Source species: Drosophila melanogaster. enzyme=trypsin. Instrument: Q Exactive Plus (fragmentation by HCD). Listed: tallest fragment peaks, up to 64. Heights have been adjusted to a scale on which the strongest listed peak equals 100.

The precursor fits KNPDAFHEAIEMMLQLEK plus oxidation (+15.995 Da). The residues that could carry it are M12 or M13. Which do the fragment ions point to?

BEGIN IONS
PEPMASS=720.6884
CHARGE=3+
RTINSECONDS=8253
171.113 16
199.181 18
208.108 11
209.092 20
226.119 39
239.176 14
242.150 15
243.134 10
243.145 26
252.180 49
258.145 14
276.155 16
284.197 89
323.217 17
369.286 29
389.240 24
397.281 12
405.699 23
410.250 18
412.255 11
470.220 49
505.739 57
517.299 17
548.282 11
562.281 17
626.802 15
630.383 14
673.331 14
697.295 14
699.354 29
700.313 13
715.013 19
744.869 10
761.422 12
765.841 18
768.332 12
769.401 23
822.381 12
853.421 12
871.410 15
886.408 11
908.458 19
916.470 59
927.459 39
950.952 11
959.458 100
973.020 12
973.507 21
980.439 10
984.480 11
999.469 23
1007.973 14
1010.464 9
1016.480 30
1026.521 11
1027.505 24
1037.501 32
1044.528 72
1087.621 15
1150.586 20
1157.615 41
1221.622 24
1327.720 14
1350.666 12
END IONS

It is on M12, making the peptide KNPDAFHEAIEM(ox)MLQLEK. The site that agrees with b12²⁺ at 700.313 and y6 at 761.422 is M12 and not M13.

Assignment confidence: 98%
Peak assignments: b2-NH3 226.119; int. LQ 242.150; int. IE 243.134; b2 243.145; y2-H2O 258.145; y2 276.155; y3 389.240; b7²⁺ 405.699; b8²⁺ 470.220; b9²⁺ 505.739; y4 517.299; b10²⁺ 562.281; b11²⁺ 626.802; y5 630.383; b6 673.331; int. PDAFHE 697.295; precursor-CH4SO³⁺ 699.354; b12²⁺ 700.313; precursor-NH3³⁺ 715.013; y6 761.422; b13²⁺ 765.841; b14²⁺ 822.381; y14²⁺ 853.421; b15²⁺ 886.408; y7 908.458; y16-CH4SO²⁺ 927.459; y16-NH3²⁺ 950.952; y16²⁺ 959.458; y8-CH4SO 973.507; y17-CH4SO²⁺ 984.480; y17-NH3²⁺ 1007.973; b9 1010.464; y17²⁺ 1016.480; y8 1037.501; y9 1150.586; y10 1221.622; y11 1350.666